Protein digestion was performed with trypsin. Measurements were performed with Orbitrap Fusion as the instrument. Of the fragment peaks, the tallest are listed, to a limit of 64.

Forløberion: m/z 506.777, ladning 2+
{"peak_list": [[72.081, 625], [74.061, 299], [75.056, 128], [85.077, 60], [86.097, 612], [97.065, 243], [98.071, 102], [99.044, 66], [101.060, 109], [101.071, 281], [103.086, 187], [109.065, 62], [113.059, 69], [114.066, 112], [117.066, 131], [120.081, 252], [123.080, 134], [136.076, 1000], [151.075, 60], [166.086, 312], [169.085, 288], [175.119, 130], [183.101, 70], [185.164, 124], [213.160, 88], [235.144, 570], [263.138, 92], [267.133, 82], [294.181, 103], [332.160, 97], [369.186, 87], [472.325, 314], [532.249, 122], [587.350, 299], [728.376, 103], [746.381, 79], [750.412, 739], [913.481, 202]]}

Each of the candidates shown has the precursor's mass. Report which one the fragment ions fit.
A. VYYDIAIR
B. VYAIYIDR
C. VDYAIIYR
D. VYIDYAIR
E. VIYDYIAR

Answer A: VYYDIAIR. The b and y ions that match come to 7 for A, 4 for B, 2 for C, 4 for D and 3 for E.

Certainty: 99%
Peak labels:
72.081 Imm-V
86.097 Imm-L/I
136.076 Imm-Y
175.119 y1
235.144 a2
263.138 b2
294.181 y5^2+
472.325 y4
587.350 y5
750.412 y6
913.481 y7